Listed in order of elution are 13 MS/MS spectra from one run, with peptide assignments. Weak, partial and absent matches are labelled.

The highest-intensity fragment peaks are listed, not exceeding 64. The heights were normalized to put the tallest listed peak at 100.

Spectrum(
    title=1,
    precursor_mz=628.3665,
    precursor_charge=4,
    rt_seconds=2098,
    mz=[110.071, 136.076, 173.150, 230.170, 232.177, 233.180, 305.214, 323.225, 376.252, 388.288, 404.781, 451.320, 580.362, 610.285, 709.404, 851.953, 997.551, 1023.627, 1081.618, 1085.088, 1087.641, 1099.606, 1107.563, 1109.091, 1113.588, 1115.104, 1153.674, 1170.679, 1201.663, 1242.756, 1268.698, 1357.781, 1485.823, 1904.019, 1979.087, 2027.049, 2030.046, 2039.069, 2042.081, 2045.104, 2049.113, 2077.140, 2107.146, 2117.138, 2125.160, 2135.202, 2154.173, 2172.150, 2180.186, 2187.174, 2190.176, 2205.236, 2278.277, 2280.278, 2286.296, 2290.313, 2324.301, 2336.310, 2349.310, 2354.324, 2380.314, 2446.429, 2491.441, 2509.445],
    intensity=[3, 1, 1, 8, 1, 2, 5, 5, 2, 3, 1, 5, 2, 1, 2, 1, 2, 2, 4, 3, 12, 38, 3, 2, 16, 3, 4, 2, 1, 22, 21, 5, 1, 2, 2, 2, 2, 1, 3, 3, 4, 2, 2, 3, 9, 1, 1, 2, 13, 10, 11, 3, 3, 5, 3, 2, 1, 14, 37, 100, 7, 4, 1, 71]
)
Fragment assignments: 305.214 (whole tag), 376.252 (b1+), 404.781 (b2++), 451.320 (y1+), 580.362 (y2+), 709.404 (y3+), 851.953 (y9++), 1153.674 (b5+), 1242.756 (y5+), 1268.698 (b6+), 1357.781 (y6+), 2135.202 (y10+)
Candidates:
1. (tmtpro)-AK(tmtpro)SEEN(deam)TK(tmtpro)EEK(tmtpro), probability 90%

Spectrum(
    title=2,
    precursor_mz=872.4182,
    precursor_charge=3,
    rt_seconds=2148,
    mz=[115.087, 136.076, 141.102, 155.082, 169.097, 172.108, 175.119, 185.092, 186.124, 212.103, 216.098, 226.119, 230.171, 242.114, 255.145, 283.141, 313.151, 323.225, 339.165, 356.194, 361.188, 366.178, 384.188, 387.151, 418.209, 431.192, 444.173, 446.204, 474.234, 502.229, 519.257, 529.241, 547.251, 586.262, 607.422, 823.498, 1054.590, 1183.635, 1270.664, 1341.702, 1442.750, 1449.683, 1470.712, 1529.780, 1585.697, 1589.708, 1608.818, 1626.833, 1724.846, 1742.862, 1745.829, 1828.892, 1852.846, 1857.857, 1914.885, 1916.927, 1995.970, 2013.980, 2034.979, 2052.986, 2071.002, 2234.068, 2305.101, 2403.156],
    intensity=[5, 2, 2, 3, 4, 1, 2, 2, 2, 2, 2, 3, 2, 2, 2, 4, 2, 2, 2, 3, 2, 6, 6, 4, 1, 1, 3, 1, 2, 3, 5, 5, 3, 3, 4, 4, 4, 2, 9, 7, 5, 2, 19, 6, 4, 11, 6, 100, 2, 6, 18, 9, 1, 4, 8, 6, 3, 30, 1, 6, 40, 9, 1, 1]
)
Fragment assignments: 136.076 (Imm-Y), 175.119 (y1+), 216.098 (b3+), 313.151 (b4+), 356.194 (a5+), 366.178 (b5-H2O+), 384.188 (b5+), 519.257 (a6+), 529.241 (b6-H2O+), 547.251 (b6+), 586.262 (b7-H2O+), 607.422 (y2+), 823.498 (y4+), 1608.818 (y12-NH3+)
Candidates:
1. TGGPAYGPSSDPSTASETESEK(tmtpro)R, probability 90%

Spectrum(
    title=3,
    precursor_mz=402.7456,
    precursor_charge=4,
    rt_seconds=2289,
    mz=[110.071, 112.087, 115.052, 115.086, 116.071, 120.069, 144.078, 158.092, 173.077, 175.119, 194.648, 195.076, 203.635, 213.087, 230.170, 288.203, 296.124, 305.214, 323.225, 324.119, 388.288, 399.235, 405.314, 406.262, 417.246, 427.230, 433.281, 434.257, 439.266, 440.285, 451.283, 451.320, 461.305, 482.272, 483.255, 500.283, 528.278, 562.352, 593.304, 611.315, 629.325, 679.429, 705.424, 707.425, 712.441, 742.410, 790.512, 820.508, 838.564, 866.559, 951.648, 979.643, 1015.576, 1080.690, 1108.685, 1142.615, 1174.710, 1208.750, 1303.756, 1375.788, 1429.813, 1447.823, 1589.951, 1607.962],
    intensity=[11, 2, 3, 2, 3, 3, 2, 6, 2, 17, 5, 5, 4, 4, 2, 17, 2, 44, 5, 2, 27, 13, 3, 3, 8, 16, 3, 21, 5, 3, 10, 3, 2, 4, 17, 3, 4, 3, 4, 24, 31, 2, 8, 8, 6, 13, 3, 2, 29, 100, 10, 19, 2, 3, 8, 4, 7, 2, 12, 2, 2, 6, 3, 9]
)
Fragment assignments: 112.087 (Imm-R-NH3), 158.092 (y1-NH3+), 175.119 (y1+), 195.076 (int ET(-h2o)-H2O), 213.087 (int ET(-h2o)), 288.203 (y2+), 305.214 (whole tag), 399.235 (y3-H2O+), 406.262 (a1+), 417.246 (y3+), 434.257 (b1+), 482.272 (y4-H2O+), 483.255 (y4-NH3+), 500.283 (y4+), 611.315 (y5-H2O+), 629.325 (y5+), 742.410 (y6+), 838.564 (a2+), 866.559 (b2+), 951.648 (a3+), 979.643 (b3+), 1080.690 (a4+), 1108.685 (b4+), 1174.710 (y7+), 1607.962 (precursor+)
Candidates:
1. (tmtpro)-EK(tmtpro)IET(-h2o)ELR, probability 85%
2. none of these, probability 15%

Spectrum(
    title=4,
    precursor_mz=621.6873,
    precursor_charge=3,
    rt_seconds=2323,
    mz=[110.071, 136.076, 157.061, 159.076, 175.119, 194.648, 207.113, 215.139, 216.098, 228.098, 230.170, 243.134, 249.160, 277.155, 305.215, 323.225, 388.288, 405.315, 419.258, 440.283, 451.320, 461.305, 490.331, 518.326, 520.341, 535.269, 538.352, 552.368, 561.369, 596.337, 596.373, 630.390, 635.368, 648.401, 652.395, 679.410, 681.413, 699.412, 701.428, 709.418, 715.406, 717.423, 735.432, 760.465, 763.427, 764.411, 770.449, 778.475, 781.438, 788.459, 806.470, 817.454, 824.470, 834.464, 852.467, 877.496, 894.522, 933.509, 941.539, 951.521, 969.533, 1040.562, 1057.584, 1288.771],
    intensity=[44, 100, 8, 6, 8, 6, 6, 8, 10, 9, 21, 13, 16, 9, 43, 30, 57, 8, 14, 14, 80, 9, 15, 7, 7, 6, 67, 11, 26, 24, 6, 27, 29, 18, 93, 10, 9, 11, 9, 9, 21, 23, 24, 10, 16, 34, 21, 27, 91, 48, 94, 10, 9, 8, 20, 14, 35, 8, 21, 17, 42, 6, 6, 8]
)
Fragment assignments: 136.076 (Imm-Y), 159.076 (int AS), 215.139 (int LE-CO), 216.098 (int GAS), 243.134 (int LE), 249.160 (int YL-CO), 277.155 (int YL), 305.215 (whole tag), 405.315 (a1+), 451.320 (y1+), 490.331 (b2+), 520.341 (y2-H2O+), 538.352 (y2+), 561.369 (b3+), 630.390 (b4-H2O+), 635.368 (y3-NH3+), 648.401 (b4+), 652.395 (y3+), 717.423 (b5-H2O+), 735.432 (b5+), 763.427 (y4-H2O+), 764.411 (y4-NH3+), 778.475 (a6+), 781.438 (y4+), 788.459 (b6-H2O+), 806.470 (b6+), 877.496 (y5-NH3+), 894.522 (y5+), 941.539 (a7+), 951.521 (b7-H2O+), 969.533 (b7+), 1040.562 (y6-NH3+), 1057.584 (y6+)
Candidates:
1. K(tmtpro)GASSAYLENSK(tmtpro), probability 85%
2. (tmtpro)-KGASSAYLENSK(tmtpro), probability 15%
Too few site-determining ions to place the modification firmly.

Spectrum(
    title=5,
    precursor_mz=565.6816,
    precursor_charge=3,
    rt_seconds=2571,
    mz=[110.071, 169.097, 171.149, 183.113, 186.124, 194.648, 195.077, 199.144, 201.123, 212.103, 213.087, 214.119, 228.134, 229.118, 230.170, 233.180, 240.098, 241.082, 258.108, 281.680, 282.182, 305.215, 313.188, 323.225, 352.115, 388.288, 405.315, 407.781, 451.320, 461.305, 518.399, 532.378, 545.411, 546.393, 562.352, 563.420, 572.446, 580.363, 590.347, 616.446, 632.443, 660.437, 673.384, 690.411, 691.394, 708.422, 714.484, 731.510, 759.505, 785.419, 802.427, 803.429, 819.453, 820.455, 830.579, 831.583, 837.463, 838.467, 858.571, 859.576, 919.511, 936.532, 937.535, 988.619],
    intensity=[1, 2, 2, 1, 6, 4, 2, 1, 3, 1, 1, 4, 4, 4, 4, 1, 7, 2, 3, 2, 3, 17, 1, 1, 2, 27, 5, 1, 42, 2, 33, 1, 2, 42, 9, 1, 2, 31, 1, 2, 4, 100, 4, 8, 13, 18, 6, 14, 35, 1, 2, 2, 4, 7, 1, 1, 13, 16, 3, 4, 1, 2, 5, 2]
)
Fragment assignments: 171.149 (int VV-CO), 186.124 (int NV-CO), 199.144 (int VV), 201.123 (int VE-CO), 214.119 (int NV), 228.134 (int LN), 229.118 (int VE), 240.098 (int EQ-H2O), 258.108 (int EQ), 281.680 (y2-H2O++), 305.215 (whole tag), 313.188 (int NVV), 405.315 (a1+), 451.320 (y1+), 518.399 (a2+), 546.393 (b2+), 562.352 (y2-H2O+), 580.363 (y2+), 632.443 (a3+), 660.437 (b3+), 690.411 (y3-H2O+), 691.394 (y3-NH3+), 708.422 (y3+), 731.510 (a4+), 759.505 (b4+), 819.453 (y4-H2O+), 830.579 (a5+), 837.463 (y4+), 858.571 (b5+), 919.511 (y5-NH3+), 936.532 (y5+)
Candidates:
1. K(tmtpro)LNVVEQEK(tmtpro), probability 98%

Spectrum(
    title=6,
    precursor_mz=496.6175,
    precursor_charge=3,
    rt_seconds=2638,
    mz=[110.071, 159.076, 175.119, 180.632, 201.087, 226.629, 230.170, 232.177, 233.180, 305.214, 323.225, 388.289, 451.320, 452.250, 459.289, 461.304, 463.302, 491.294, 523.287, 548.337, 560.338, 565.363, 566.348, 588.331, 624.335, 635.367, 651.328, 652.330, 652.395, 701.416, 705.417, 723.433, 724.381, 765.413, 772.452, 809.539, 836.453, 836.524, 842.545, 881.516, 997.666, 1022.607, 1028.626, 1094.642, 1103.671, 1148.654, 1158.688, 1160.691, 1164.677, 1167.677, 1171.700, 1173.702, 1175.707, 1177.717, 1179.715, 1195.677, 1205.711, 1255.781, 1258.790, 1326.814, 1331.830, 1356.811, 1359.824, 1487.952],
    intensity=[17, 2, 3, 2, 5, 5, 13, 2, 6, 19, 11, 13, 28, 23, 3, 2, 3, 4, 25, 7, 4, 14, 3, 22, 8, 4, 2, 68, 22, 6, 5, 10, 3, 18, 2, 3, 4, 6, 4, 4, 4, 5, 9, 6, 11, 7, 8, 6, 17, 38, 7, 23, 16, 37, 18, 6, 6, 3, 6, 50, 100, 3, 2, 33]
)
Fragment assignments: 305.214 (whole tag), 451.320 (y1+), 452.250 (b1+), 459.289 (b2-CH4SO+), 523.287 (b2+), 548.337 (y2-NH3+), 565.363 (y2+), 588.331 (b3-CH4SO+), 624.335 (a3+), 635.367 (y3-NH3+), 652.330 (b3+), 652.395 (y3+), 701.416 (b4-CH4SO+), 705.417 (y4-H2O+), 723.433 (y4+), 765.413 (b4+), 772.452 (b5-CH4SO+), 836.453 (b5+), 836.524 (y5+)
Candidates:
1. (tmtpro)-M(ox)AELASNK(tmtpro), probability 99%

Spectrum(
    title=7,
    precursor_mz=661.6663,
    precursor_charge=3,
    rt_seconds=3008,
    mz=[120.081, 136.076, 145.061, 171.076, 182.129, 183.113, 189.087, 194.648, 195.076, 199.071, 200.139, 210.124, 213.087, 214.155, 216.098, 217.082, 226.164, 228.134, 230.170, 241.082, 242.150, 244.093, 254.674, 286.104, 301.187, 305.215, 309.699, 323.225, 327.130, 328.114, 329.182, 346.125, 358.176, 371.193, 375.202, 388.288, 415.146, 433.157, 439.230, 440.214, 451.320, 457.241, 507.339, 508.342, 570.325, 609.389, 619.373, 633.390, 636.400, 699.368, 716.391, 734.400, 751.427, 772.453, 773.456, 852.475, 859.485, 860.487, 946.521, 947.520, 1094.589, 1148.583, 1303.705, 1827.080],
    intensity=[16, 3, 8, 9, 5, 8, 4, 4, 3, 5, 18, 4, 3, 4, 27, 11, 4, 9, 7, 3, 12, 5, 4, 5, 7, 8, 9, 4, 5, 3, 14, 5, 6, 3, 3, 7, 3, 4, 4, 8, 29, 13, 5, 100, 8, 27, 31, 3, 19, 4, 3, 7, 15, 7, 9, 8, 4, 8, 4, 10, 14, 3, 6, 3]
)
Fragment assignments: 145.061 (b2+), 189.087 (int ES-CO), 199.071 (int ES-H2O), 214.155 (int LQ-CO), 216.098 (b3+), 217.082 (int ES), 226.164 (y1++), 242.150 (int LQ), 244.093 (int DQ), 254.674 (y2++), 301.187 (a4+), 305.215 (whole tag), 328.114 (int SEE-H2O), 329.182 (b4+), 346.125 (int SEE), 371.193 (int QIE), 433.157 (int ESSE), 439.230 (b5-H2O+), 440.214 (b5-NH3+), 451.320 (y1+), 457.241 (b5+), 508.342 (y2+), 570.325 (b6+), 619.373 (y3-NH3+), 636.400 (y3+), 699.368 (b7+), 734.400 (y4-NH3+), 751.427 (y4+), 852.475 (y5+)
Candidates:
1. SGALQIESSEETDQGK(tmtpro), probability 99%

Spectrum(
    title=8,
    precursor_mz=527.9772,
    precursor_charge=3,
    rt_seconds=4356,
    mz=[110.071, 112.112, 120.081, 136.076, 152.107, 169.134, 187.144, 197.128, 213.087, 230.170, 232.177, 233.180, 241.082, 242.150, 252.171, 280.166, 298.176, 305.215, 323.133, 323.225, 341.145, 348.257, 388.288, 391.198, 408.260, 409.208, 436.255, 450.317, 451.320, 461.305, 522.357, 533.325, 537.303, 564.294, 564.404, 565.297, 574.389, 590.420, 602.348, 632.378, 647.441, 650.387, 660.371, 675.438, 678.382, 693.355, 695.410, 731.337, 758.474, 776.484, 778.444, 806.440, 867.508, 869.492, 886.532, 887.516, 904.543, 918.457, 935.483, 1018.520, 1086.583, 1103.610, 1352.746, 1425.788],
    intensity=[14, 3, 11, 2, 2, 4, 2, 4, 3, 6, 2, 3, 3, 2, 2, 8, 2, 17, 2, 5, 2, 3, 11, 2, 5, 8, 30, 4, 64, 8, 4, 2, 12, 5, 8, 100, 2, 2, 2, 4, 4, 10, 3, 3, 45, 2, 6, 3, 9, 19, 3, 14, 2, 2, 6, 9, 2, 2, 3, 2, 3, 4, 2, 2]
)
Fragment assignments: 169.134 (int T(-h2o)I-CO), 197.128 (int T(-h2o)I), 213.087 (int ET(-h2o)), 242.150 (int LQ), 305.215 (whole tag), 323.133 (int QET(-h2o)-H2O), 341.145 (int QET(-h2o)), 408.260 (a1+), 436.255 (b1+), 451.320 (y1+), 537.303 (a2+), 564.404 (y2+), 565.297 (b2+), 647.441 (y3+), 650.387 (a3+), 660.371 (b3-H2O+), 678.382 (b3+), 758.474 (y4-H2O+), 776.484 (y4+), 778.444 (a4+), 806.440 (b4+), 886.532 (y5-H2O+), 887.516 (y5-NH3+), 904.543 (y5+), 918.457 (b5-NH3+), 935.483 (b5+), 1018.520 (b6+)
Candidates:
1. (tmtpro)-MELQET(-h2o)IK(tmtpro), probability 90%

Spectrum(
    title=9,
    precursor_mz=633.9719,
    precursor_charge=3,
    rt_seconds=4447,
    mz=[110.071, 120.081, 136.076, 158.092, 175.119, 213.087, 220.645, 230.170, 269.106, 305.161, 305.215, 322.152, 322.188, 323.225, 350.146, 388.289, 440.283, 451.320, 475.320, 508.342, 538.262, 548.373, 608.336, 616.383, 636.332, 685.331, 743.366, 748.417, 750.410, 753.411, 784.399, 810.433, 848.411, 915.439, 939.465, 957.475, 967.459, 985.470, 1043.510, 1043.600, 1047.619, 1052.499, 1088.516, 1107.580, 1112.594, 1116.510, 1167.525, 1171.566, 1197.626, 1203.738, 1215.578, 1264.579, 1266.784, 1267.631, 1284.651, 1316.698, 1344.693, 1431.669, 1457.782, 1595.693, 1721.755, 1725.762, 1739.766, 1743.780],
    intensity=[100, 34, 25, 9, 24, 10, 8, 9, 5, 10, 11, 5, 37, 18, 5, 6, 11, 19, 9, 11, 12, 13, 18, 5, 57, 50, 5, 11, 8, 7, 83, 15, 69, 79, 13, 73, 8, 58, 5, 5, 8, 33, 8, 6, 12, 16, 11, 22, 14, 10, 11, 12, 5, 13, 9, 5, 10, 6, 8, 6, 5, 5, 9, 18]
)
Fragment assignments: 110.071 (Imm-H), 120.081 (Imm-F), 136.076 (Imm-Y), 158.092 (y1-NH3+), 175.119 (y1+), 213.087 (int PD), 269.106 (int HM), 305.161 (y2-NH3+), 305.215 (whole tag), 322.188 (y2+), 350.146 (int PDH), 538.262 (y4+), 608.336 (a3+), 636.332 (b3+), 685.331 (y5+), 784.399 (y6+), 848.411 (b5+), 915.439 (y7+), 957.475 (a6+), 967.459 (b6-H2O+), 985.470 (b6+), 1052.499 (y8+), 1088.516 (a7+), 1116.510 (b7+), 1167.525 (y9+), 1215.578 (b8+), 1264.579 (y10+), 1431.669 (b10-H2O+)
Candidates:
1. (tmtpro)-Q(-nh3)GYPDHMVFSEFR, probability 70%
2. none of these, probability 30%

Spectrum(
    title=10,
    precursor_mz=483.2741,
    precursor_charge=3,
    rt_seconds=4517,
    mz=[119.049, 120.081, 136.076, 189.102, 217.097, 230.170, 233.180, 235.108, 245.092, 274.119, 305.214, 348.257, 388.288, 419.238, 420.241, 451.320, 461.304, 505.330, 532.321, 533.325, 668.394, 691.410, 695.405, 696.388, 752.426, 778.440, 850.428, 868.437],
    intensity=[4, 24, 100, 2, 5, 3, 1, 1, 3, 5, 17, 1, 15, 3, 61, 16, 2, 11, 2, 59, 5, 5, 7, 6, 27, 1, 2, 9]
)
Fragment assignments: 120.081 (Imm-F), 136.076 (Imm-Y), 217.097 (int D(-h2o)F-CO), 245.092 (int D(-h2o)F), 305.214 (whole tag), 420.241 (b1+), 451.320 (y1+), 505.330 (a2+), 533.325 (b2+), 668.394 (a3+), 695.405 (y3+), 696.388 (b3+), 752.426 (y4+), 850.428 (b5+)
Candidates:
1. (tmtpro)-DLYGD(-h2o)FK(tmtpro), probability 80%
2. none of these, probability 20%

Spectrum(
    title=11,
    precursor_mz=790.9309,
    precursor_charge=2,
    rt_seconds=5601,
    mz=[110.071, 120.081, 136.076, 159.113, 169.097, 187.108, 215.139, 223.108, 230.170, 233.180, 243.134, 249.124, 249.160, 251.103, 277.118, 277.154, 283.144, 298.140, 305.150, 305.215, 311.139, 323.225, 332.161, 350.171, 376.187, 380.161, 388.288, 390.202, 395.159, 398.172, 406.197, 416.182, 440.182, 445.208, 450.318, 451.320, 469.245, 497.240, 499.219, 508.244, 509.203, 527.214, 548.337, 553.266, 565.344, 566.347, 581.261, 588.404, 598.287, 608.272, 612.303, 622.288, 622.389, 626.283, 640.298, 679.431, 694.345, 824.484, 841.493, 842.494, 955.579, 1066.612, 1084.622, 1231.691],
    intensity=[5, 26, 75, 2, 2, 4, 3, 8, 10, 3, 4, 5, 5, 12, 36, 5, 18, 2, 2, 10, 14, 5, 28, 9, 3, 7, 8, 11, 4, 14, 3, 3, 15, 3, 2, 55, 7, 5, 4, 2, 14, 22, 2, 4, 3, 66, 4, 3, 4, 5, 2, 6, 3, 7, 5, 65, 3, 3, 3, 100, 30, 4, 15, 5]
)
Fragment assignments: 120.081 (Imm-F), 136.076 (Imm-Y), 159.113 (a2+), 169.097 (b2-H2O+), 187.108 (b2+), 215.139 (int EI-CO), 223.108 (int SY-CO), 243.134 (int EI), 249.124 (int FE-CO), 249.160 (int IY-CO), 251.103 (int SY), 277.118 (int FE), 277.154 (int IY), 283.144 (int YF-CO), 305.215 (whole tag), 311.139 (int YF), 332.161 (b3-H2O+), 350.171 (b3+), 380.161 (int SYF-H2O), 390.202 (int FEI), 398.172 (int SYF), 406.197 (int EIY), 440.182 (int YFE), 451.320 (y1+), 469.245 (a4+), 497.240 (b4+), 527.214 (int SYFE), 548.337 (y2-H2O+), 553.266 (int YFEI), 566.347 (y2+), 598.287 (a5+), 608.272 (b5-H2O+), 626.283 (b5+), 679.431 (y3+), 824.484 (y4-H2O+), 842.494 (y4+), 955.579 (y5+), 1066.612 (y6-H2O+), 1084.622 (y6+), 1231.691 (y7+)
Candidates:
1. VSYFEIYLDK(tmtpro), probability 99%

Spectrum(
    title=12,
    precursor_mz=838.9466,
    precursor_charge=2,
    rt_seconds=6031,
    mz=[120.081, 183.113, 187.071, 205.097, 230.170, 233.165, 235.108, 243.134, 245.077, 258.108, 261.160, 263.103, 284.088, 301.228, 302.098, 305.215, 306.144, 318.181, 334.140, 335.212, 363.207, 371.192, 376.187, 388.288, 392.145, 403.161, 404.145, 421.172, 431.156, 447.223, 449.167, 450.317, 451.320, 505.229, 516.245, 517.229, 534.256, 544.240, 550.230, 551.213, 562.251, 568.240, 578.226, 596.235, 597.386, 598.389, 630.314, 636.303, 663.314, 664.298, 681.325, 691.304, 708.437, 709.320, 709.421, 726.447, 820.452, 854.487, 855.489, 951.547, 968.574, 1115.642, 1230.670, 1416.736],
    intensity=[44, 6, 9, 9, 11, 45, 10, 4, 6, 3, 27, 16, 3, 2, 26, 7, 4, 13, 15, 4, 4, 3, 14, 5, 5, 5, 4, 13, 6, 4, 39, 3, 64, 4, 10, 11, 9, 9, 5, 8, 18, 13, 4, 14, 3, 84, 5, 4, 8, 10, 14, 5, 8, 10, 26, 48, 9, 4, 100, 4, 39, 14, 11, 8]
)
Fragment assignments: 120.081 (Imm-F), 187.071 (int GE), 205.097 (int FG), 233.165 (a2+), 235.108 (int DF-CO), 243.134 (int IE), 245.077 (int ED), 258.108 (int EQ), 261.160 (b2+), 263.103 (int DF), 284.088 (int GED-H2O), 302.098 (int GED), 305.215 (whole tag), 318.181 (b3+), 334.140 (int FGE), 371.192 (int IEQ), 376.187 (int DFI), 392.145 (int EDF), 447.223 (b4+), 449.167 (int FGED), 451.320 (y1+), 505.229 (int EDFI), 534.256 (a5+), 544.240 (b5-H2O+), 562.251 (b5+), 598.389 (y2+), 681.325 (a6+), 691.304 (b6-H2O+), 708.437 (y3-H2O+), 709.320 (b6+), 709.421 (y3-NH3+), 726.447 (y3+), 855.489 (y4+), 951.547 (y5-NH3+), 968.574 (y5+), 1115.642 (y6+), 1230.670 (y7+), 1416.736 (y9+)
Candidates:
1. IFGEDFIEQFK(tmtpro), probability 99%

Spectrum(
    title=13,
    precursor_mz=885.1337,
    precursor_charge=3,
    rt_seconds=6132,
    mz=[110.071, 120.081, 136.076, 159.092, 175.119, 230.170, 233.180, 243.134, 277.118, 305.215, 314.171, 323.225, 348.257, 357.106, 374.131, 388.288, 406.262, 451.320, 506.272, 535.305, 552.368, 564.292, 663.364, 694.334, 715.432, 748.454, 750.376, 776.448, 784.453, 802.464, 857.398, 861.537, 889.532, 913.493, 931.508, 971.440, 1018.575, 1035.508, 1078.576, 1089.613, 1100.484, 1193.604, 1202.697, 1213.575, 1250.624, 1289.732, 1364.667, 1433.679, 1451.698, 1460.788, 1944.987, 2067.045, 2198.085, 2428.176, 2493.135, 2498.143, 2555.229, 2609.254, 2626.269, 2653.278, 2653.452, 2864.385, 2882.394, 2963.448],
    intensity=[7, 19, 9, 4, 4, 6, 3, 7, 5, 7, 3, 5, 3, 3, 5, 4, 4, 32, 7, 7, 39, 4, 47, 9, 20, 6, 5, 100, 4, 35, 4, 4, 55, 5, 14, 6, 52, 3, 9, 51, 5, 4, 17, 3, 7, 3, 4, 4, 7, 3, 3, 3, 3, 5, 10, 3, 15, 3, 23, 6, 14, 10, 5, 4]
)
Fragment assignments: 120.081 (Imm-F), 136.076 (Imm-Y), 243.134 (int IE), 277.118 (int FE), 305.215 (whole tag), 314.171 (int IEA), 374.131 (int SNGD), 406.262 (b1+), 451.320 (y1+), 535.305 (b2+), 552.368 (y2+), 663.364 (b3+), 715.432 (y3+), 748.454 (a4+), 776.448 (b4+), 784.453 (y4-H2O+), 802.464 (y4+), 861.537 (a5+), 889.532 (b5+), 913.493 (y5-H2O+), 931.508 (y5+), 1018.575 (b6+), 1078.576 (y6+), 1089.613 (b7+), 1193.604 (y7+), 1202.697 (b8+), 1250.624 (y8+), 1289.732 (b9+), 1364.667 (y9+), 1433.679 (y10-H2O+), 1451.698 (y10+), 1460.788 (b11+)
Candidates:
1. (tmtpro)-TEQLIEAISNGDFESYTK(tmtpro), probability 99%

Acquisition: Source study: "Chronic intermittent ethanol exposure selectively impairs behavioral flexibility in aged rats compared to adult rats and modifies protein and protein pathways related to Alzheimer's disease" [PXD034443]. The specimen is from Rattus norvegicus. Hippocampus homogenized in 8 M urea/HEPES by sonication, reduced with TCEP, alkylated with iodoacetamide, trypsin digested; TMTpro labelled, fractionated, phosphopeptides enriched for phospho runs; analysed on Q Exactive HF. Conditions of this sample: material: hippocampus; time: young adult (8 weeks old at start); tmt mix: ethanol gavage and water gavage rats; fraction: 1. enzyme=trypsin. The mass spectrometer was Q Exactive HF.